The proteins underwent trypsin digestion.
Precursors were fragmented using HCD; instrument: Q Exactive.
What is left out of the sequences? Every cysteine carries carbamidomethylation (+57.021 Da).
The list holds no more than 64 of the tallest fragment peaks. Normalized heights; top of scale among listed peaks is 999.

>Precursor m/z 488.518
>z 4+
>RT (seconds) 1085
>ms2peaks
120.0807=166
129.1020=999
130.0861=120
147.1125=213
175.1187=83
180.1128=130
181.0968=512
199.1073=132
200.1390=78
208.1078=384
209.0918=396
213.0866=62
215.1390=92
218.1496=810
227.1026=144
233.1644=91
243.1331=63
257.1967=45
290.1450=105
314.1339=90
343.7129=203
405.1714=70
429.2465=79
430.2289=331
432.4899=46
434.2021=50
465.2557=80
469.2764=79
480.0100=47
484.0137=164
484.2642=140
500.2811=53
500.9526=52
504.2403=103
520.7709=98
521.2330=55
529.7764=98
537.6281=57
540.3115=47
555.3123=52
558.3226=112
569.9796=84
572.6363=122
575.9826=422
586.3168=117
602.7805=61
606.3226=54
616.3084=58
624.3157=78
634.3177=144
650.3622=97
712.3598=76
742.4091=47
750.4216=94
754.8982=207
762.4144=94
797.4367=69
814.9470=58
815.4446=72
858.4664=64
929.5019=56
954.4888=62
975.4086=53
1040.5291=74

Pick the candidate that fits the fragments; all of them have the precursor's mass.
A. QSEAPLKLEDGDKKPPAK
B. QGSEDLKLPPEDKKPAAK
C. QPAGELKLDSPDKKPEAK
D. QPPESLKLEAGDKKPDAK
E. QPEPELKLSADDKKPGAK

The peptide is QPPESLKLEAGDKKPDAK (D).

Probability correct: 99%
Matched peaks:
147.1125: y1
218.1496: y2
430.2289: y4
558.3226: y5
343.7129: y6++
858.4664: y8
929.5019: y9
465.2557: y9++
529.7764: y10++
586.3168: y11++
650.3622: y12++
750.4216: y14++
814.9470: y15++
575.9826: y16+++
129.1020: y1-H2O
130.0861: y1-NH3
200.1390: y2-H2O
540.3115: y5-H2O
1040.5291: y10-H2O
520.7709: y10-H2O++
208.1078: b2-H2O
209.0918: b2-NH3
434.2021: b4-H2O
521.2330: b5-H2O
634.3177: b6-H2O
762.4144: b7-H2O
624.3157: b12-H2O++
484.0137: parent-H2O++++
484.2642: parent-NH3++++
199.1073: PE-CO internal
213.0866: PD internal
215.1390: LE-CO internal
227.1026: PE internal
243.1331: LE internal
257.1967: KK internal
314.1339: PES internal
429.2465: GDKK internal
469.2764: DKKP internal
555.3123: PESLK internal
815.4446: y15++ isotope